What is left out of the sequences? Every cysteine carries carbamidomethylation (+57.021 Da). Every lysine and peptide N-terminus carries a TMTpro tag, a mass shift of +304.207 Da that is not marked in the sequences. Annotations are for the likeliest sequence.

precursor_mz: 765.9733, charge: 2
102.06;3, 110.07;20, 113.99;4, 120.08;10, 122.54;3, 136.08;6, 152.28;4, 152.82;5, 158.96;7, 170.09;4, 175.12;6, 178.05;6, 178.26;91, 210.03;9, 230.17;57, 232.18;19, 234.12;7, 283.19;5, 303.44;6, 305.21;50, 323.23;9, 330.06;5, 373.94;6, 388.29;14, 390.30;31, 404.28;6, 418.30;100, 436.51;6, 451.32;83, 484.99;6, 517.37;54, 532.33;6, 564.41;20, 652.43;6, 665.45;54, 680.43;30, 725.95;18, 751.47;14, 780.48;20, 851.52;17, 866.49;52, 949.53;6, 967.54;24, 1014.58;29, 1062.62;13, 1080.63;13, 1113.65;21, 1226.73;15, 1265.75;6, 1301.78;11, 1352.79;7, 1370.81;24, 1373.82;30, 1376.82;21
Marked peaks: 136.08 = Y immonium, 305.21 = intact tag, 390.30 = a(1), 418.30 = b(1), 451.32 = y(1), 517.37 = b(2), 564.41 = y(2), 652.43 = a(3), 665.45 = y(3), 680.43 = b(3), 751.47 = b(4), 780.48 = y(4), 851.52 = y(5), 866.49 = b(5), 949.53 = b(6)-H2O, 967.54 = b(6), 1014.58 = y(6), 1062.62 = b(7)-H2O, 1080.63 = b(7), 1113.65 = y(7)
Interpretation: LVYADTIK
Est. probability: 99%
PTMs: only the fixed ones
Backbone bonds with an ion: 7 of 7
Source protein: Acyl-coenzyme A thioesterase 11 (Acot11, Q8VHQ9)
Taxon: Mus musculus
Measured neutral mass: 1529.932 Da

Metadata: Sample organism: Mus musculus. Conditions of this sample: material: heart. The protease used was trypsin. How were the spectra acquired? On Orbitrap Fusion Lumos, using HCD.